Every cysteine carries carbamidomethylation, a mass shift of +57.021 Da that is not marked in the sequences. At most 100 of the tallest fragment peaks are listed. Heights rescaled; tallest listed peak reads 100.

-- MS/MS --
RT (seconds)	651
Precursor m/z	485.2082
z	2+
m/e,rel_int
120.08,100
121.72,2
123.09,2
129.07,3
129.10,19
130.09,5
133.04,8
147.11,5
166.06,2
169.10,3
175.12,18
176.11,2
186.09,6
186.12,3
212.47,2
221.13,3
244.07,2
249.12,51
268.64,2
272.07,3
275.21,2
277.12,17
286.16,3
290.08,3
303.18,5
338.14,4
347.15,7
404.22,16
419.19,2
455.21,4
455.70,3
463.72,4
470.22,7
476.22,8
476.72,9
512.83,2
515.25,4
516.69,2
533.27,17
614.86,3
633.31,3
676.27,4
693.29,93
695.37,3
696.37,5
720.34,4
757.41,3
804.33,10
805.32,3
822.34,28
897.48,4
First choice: FECETQR
Estimated confidence: firm, 99%
Other candidates: n/a
Elemental formula: C39H60N12O15S
Theoretical neutral mass: 968.4022 Da
Mass error: -0.3 ppm
Intensity explained: 75%
Cleavages seen: 6 of 6
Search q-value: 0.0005
Species: Caenorhabditis elegans
Measured neutral mass: 968.402 Da
Residues whose order the peaks leave open: none
Peaks accounted for:
y(1) 175.12
y(2) 303.18
y(3) 404.22
y(4) 533.27
y(5) 693.29
y(5)^2 347.15
y(6) 822.34
b(2) 277.12
y(4)-18 515.25
y(5)-17 676.27
y(5)-18^2 338.14
y(6)-18 804.33
y(6)-17 805.32
a(2) 249.12
int(EC-18) 272.07
int(EC) 290.08
F immonium 120.08
C(cam) immonium 133.04

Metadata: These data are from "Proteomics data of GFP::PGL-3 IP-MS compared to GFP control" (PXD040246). Derived from Caenorhabditis elegans. Sample details: material: embryos; treatment: heat stress (26 °C); extract: GFP-Trap immunoprecipitation. Protein cleavage by trypsin. The instrument in this experiment was Orbitrap Exploris 480; ions were fragmented by HCD.